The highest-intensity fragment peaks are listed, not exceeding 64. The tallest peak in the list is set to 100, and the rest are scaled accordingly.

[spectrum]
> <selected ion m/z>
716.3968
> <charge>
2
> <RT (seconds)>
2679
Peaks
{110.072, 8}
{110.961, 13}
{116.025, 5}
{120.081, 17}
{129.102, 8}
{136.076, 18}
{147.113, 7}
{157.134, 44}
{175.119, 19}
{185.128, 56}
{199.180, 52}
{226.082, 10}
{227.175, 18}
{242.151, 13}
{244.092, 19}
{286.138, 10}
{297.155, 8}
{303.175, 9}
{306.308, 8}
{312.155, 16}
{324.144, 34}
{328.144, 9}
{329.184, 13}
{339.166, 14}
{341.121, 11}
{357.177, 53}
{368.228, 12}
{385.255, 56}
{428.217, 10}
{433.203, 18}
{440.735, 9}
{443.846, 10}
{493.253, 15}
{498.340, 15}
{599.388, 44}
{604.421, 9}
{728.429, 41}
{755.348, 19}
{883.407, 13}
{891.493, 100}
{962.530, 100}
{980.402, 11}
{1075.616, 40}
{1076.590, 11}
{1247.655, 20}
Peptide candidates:
- LAGDLAYQ(+0.98)TLPLR [99%]
Modifications: deamidation on Q8; Order taken from the database: L1-A2, P11-L12
Fragment assignments: imm. Y = 136.076, a(2) = 157.134, y(1) = 175.119, b(2) = 185.128, b(3) = 242.151, AGD internal = 244.092, GDL internal = 286.138, a(4) = 329.184, b(4)-H2O = 339.166, b(4) = 357.177, y(3)-NH3 = 368.228, y(3) = 385.255, y(4) = 498.340, y(5) = 599.388, y(6) = 728.429, y(7) = 891.493, y(8) = 962.530, y(9) = 1075.616, y(11) = 1247.655

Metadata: Material from Homo sapiens was analysed. The fragments were produced by HCD.